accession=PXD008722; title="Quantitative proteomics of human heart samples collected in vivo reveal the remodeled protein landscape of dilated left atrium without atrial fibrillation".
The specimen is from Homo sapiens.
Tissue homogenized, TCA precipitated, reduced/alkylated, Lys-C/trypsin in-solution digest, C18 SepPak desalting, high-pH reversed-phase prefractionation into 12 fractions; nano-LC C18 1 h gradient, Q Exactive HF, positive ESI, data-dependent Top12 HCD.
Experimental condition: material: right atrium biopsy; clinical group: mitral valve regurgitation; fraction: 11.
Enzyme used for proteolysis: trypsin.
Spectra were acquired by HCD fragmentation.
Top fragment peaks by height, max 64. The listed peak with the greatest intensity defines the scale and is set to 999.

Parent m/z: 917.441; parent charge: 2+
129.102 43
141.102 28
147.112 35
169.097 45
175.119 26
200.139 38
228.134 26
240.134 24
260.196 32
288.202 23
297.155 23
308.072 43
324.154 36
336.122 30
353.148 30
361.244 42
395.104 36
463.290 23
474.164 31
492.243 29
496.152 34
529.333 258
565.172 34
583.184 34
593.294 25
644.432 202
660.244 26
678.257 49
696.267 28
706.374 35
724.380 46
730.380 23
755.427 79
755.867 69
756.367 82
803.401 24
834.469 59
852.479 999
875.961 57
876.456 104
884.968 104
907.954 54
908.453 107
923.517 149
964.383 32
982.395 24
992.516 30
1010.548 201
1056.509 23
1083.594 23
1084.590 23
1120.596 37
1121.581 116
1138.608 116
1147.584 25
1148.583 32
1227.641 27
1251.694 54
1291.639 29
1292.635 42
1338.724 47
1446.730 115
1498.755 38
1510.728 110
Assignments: 147.112 y1 | 260.196 y2 | 361.244 y3 | 529.333 y5 | 755.427 y7 | 852.479 y8 | 923.517 y9 | 1010.548 y10 | 1138.608 y11 | 1251.694 y12 | 1338.724 y13 | 1498.755 y14 | 336.122 b3 | 496.152 b4 | 583.184 b5 | 696.267 b6 | 982.395 b9 | 129.102 y1-H2O | 834.469 y8-H2O | 1120.596 y11-H2O | 1121.581 y11-NH3 | 565.172 b5-H2O | 678.257 b6-H2O | 964.383 b9-H2O | 141.102 internal AP-CO | 169.097 internal AP | 308.072 internal M(+15.99)C(+57.02) | 324.154 internal PPE | 395.104 internal SM(+15.99)C(+57.02) | 492.243 internal PPEPA | 593.294 internal PPEPAT
Match: TSM(+15.99)C(+57.02)SIQSAPPEPATLK
Match probability: 99%
Chemical formula: C76H128N20O28S2
Calculated mass: 1832.8648 Da
Explained intensity: 63%
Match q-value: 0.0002
Protein match: Calpastatin (CAST, P20810)
Organism: Homo sapiens
Order not fixed by the main ion series: T1-M3, P11-E12, P13-A14